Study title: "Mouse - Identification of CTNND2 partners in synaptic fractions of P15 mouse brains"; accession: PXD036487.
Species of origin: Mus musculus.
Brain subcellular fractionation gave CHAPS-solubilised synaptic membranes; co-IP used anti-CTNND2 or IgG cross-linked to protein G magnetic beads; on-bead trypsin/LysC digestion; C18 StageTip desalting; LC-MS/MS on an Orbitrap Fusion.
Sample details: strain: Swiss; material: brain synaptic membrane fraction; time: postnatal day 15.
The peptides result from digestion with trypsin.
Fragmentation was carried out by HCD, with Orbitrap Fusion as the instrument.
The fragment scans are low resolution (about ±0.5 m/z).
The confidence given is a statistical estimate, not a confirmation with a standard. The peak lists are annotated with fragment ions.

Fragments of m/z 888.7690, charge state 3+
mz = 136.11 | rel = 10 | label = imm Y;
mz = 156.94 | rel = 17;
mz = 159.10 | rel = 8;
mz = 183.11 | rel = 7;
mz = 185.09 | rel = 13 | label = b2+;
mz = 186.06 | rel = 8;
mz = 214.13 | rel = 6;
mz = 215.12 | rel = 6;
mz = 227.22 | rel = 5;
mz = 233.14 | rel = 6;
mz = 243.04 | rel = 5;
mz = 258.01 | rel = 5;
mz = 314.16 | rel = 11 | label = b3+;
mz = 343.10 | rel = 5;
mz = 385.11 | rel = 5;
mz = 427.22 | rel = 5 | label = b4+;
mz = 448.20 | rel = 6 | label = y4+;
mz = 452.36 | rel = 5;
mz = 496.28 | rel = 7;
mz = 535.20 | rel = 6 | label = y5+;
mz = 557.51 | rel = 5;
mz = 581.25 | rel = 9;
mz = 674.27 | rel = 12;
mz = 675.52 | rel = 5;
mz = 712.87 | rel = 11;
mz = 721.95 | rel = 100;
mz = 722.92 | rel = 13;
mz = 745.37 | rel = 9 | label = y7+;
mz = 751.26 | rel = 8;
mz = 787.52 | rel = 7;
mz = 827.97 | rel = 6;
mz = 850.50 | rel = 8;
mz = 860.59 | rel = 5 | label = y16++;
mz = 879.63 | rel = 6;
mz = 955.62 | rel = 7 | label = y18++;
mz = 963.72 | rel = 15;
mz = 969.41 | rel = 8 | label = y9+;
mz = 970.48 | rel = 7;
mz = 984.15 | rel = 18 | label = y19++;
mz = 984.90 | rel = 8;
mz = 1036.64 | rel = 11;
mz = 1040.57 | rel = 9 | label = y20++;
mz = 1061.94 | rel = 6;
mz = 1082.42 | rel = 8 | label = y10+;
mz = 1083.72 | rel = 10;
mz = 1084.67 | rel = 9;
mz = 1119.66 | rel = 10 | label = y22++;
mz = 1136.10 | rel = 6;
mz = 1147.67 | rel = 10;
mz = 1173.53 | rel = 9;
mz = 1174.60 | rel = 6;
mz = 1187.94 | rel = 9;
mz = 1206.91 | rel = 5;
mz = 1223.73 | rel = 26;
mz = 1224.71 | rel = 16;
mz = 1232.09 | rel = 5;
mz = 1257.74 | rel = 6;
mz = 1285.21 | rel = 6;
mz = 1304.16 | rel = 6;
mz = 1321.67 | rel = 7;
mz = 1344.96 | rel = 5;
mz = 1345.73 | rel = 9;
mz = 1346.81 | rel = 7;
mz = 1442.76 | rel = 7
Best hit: ALELASLGCSSDSYANIHSPISPFGK, 99%
Chemical formula: C117H182N30O39S | Calculated mass: 2663.2901 Da | Precursor error: -1.9 ppm | Intensity explained: 20% | Cleavages seen: 12 of 25 | Taxon: Mus musculus